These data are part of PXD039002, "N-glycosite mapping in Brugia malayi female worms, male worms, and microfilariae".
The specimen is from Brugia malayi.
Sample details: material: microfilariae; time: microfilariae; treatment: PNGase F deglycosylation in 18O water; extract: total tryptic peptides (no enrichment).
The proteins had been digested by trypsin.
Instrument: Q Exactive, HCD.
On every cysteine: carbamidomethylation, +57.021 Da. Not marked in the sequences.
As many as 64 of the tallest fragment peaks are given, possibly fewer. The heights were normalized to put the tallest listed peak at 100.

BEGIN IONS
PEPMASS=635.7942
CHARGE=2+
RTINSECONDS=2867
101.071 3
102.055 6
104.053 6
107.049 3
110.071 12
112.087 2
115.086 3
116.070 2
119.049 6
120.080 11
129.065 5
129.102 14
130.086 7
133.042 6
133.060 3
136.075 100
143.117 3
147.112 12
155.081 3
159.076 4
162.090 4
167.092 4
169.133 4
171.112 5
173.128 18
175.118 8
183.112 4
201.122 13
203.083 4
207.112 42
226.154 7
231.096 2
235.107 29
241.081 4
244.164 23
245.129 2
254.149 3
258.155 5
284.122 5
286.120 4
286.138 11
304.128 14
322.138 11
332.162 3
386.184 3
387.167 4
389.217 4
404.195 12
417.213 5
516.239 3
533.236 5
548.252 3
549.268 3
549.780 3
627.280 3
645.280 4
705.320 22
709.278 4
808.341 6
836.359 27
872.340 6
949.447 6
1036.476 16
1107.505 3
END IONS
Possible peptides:
1) YASLMATECPK (99%)
Mods: only the fixed ones | Formula: C54H87N13O18S2 | Precursor mass error: +0.4 ppm | Bonds covered: 9 of 10 | From protein: Bm3123 (Bm3123, A0A0H5S3L7)
Peak annotations:
  147.112 y1
  244.164 y2
  404.195 y3
  533.236 y4
  705.320 y6
  836.359 y7
  949.447 y8
  1036.476 y9
  1107.505 y10
  235.107 b2
  322.138 b3
  129.102 y1-18
  130.086 y1-17
  226.154 y2-18
  386.184 y3-18
  387.167 y3-17
  304.128 b3-18
  417.213 b4-18
  548.252 b5-18
  207.112 a2
  627.280 precursor-17^2+
  159.076 int AS
  173.128 int SL-28
  183.112 int SL-18
  201.122 int SL
  203.083 int MA
  231.096 int TE
  245.129 int LM
  332.162 int SLM
  102.055 immonium E
  104.053 immonium M
  133.042 immonium C(cam)
  136.075 immonium Y